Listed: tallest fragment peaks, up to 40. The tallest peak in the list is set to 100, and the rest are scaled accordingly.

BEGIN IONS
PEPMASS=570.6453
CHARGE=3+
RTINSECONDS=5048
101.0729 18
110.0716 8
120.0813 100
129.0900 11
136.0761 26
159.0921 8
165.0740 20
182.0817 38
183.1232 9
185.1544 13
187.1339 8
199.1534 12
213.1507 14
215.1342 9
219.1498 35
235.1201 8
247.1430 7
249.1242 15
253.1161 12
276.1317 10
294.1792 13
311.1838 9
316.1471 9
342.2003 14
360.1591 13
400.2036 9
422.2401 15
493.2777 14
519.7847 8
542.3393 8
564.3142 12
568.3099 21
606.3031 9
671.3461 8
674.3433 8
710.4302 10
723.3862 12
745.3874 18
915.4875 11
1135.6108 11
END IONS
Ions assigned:
mz,ion
110.0716,imm. H
120.0813,imm. F
219.1498,a2
247.1430,b2
519.7847,y9 2+
568.3099,y10 2+
606.3031,int. PHENK
723.3862,y13-H2O 2+
1135.6108,y10
Candidate peptides: {"VFQSLPHENKPLTLS": "low, 60%", "something unlisted": "low, 40%"}

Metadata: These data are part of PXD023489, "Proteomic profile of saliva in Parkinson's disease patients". The sample is from Homo sapiens. The sample: material: saliva. Cleavage enzyme: trypsin. Measured on Q Exactive.